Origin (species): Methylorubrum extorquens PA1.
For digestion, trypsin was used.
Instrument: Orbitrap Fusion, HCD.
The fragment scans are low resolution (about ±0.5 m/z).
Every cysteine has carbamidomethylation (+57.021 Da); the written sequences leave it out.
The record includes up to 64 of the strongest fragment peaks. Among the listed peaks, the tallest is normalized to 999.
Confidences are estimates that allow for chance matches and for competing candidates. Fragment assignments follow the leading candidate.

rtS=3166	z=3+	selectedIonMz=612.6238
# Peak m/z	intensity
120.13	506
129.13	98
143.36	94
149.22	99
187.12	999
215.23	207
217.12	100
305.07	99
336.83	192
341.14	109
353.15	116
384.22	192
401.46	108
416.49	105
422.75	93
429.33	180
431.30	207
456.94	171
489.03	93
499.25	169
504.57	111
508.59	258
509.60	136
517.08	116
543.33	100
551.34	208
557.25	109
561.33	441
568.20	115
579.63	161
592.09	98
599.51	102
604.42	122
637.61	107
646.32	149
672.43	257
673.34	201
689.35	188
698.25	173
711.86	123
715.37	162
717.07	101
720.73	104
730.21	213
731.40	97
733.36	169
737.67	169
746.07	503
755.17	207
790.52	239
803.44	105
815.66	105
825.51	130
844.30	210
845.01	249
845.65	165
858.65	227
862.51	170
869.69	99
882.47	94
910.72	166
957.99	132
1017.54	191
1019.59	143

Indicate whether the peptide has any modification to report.
No, there is none to report.

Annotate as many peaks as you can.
[(120.13, "F immonium"), (129.13, "y(1)-H2O"), (187.12, "y(2)-NH3"), (499.25, "b(4)"), (543.33, "y(6)-H2O or y(11)-H2O++"), (561.33, "y(6)"), (646.32, "b(5)"), (689.35, "y(7)"), (715.37, "b(6)-H2O"), (733.36, "b(6)"), (845.65, "b(16)++"), (862.51, "b(7)")]

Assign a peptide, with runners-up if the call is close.
HDVFFSEATLQGENGGK (99%)

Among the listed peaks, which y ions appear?
y6 and y7.

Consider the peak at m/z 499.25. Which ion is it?
Ion b(4) is the peak at m/z 499.25: the first 4 residues (HDVF), charge 1+.

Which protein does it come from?
Arginine--tRNA ligase (argS, A9W7L3), residues 255 to 271.